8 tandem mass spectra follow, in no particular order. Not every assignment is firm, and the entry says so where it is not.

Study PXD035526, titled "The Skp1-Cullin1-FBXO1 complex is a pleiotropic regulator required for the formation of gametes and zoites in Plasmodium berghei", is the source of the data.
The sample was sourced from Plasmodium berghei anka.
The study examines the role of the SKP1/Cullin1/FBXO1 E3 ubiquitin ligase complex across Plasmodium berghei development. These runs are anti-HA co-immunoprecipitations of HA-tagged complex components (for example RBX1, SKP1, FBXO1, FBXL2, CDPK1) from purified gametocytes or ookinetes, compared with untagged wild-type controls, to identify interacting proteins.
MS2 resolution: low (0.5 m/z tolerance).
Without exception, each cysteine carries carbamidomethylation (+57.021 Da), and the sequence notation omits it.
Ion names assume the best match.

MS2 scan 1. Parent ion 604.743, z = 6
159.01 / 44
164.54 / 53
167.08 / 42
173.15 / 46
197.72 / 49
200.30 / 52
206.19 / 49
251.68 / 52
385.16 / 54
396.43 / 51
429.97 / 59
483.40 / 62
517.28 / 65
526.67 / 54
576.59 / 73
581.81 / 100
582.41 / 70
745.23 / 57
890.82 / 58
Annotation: -
Sequence: unassigned

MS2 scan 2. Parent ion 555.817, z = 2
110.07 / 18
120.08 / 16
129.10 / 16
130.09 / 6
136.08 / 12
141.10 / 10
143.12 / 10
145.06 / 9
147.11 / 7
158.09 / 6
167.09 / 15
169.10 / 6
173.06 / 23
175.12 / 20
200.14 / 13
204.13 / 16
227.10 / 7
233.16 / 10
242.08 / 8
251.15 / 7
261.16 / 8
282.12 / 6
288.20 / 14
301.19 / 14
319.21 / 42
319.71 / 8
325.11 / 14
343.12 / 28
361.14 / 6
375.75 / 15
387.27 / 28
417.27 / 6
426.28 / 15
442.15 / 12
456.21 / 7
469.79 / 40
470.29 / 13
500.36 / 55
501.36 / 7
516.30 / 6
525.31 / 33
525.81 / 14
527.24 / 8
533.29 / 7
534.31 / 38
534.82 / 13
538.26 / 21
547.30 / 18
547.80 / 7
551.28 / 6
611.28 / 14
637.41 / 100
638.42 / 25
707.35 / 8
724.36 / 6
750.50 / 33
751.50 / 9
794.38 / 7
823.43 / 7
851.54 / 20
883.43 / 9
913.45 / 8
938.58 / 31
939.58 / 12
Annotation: 147.11 y1; 361.14 y3; 129.10 y1-H2O; 456.21 y4-H2O; 883.43 y8-H3PO4; 538.26 b5-H3PO4
Sequence: KLS(+79.97)QVITIK via the M+1 peak 0.80; alternatively KLS(+79.97)Q(+0.98)VITIK 0.10; alternatively none of these 0.10
Deamidation and a 13C precursor both add about 1 Da.

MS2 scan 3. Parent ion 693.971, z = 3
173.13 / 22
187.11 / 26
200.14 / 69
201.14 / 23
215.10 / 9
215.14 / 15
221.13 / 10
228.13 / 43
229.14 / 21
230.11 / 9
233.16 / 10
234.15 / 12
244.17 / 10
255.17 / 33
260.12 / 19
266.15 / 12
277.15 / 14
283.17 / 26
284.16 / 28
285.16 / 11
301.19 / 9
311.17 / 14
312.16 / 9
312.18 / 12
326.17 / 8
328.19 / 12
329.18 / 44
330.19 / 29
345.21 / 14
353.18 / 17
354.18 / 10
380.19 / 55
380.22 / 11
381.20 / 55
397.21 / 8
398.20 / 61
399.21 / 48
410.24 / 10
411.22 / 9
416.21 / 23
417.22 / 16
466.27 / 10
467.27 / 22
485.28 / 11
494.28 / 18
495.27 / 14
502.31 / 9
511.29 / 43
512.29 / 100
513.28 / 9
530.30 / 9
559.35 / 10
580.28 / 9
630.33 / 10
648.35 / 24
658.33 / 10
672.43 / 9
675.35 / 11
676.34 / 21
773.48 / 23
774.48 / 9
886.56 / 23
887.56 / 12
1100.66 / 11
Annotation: -
Sequence: no confident match

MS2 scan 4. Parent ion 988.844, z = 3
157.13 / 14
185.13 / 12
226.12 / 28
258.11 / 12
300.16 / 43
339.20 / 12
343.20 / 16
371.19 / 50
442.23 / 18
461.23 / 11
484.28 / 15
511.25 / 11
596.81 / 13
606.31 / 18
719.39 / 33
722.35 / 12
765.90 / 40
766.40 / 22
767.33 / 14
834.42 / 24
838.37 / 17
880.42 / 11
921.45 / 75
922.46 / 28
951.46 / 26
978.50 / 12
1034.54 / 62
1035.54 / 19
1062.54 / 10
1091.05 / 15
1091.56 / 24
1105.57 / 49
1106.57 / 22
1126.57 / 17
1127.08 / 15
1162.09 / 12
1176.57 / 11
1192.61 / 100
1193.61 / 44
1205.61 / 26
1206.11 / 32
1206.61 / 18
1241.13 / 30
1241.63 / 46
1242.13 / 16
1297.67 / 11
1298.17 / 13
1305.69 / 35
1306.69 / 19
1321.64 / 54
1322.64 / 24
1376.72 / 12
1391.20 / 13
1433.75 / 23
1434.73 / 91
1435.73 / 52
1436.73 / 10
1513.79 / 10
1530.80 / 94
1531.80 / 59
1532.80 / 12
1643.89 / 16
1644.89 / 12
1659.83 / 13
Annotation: -
Sequence: unidentified

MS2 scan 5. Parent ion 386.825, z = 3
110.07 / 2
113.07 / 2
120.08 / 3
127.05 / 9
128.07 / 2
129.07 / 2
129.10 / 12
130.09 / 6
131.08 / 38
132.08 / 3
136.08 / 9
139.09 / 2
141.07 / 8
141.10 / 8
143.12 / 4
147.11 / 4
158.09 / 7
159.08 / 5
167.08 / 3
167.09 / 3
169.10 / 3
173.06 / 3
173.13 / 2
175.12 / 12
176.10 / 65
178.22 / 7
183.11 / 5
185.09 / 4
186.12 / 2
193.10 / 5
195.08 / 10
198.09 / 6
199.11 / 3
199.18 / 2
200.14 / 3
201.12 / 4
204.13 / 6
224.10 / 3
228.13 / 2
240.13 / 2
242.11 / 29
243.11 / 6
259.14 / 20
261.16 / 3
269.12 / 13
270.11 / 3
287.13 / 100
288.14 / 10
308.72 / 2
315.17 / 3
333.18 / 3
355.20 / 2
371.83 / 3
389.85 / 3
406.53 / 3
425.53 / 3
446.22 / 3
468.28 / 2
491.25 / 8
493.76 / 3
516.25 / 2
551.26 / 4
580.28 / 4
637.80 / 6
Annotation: -
Sequence: none found

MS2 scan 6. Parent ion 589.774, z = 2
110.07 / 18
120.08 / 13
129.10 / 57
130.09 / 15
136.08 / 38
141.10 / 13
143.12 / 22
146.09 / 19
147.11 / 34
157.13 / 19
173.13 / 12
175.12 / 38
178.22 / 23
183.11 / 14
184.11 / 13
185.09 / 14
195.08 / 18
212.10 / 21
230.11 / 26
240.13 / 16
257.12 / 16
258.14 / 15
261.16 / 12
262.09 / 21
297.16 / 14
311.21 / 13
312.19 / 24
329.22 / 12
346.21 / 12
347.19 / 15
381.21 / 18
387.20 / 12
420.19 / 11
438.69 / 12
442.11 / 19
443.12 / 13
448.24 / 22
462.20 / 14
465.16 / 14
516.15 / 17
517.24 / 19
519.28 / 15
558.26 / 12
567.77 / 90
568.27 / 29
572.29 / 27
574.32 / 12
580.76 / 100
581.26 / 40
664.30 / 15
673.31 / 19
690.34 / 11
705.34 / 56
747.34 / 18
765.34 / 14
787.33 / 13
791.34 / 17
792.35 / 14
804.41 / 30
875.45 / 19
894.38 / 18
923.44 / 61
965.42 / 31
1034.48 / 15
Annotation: 147.11 y1; 329.22 y5^2; 257.12 y2-H2O; 129.10 a1; 580.76 p-H2O^2; 110.07 imm H
Sequence: REHVTS(+79.97)NQK 0.50; alternatively REHVT(+79.97)SNQK 0.45
The peaks do not settle the modification site.

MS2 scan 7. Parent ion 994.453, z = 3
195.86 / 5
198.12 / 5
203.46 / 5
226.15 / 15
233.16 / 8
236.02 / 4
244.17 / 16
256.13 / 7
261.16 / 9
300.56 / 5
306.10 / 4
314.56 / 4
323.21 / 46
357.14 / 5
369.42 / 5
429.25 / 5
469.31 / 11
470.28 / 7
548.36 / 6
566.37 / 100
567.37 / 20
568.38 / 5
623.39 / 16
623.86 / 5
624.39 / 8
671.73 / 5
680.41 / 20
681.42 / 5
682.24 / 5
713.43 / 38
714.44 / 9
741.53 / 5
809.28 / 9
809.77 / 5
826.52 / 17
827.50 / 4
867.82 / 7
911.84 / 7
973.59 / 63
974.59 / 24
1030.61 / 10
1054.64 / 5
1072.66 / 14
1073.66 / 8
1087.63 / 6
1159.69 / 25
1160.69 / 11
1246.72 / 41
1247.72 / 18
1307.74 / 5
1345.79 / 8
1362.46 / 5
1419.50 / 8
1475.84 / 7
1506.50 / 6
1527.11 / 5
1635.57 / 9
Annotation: -
Sequence: no peptide assigned

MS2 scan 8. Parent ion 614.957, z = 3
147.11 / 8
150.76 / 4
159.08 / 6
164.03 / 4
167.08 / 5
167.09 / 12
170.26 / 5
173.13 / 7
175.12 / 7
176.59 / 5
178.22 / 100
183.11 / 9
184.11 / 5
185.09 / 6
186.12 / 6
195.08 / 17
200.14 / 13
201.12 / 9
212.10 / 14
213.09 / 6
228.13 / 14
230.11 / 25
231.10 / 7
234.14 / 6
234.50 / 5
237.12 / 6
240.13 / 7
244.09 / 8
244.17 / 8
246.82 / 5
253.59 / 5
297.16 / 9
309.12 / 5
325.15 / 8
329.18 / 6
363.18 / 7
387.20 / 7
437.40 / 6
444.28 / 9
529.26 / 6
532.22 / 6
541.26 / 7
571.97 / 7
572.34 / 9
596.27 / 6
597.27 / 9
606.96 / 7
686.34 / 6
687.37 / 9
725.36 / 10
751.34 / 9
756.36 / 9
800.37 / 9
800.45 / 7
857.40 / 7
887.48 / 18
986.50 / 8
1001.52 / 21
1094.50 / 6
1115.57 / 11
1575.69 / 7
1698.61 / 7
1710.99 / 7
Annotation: 175.12 y1; 387.20 y3; 857.40 y7; 178.22 b3^2; 541.26 b5; 986.50 b8; 725.36 b7-H3PO4; 363.18 b7-H3PO4^2; 1001.52 b9-H3PO4; 1115.57 b10-H3PO4
Sequence: KINANN(+0.98)S(+79.97)YINNEIVR 0.65; alternatively KINAN(+0.98)NS(+79.97)YINNEIVR 0.10; alternatively KIN(+0.98)ANNS(+79.97)YINNEIVR 0.10; alternatively KINANN(+0.98)SY(+79.97)INNEIVR 0.05
The peaks do not settle the modification site.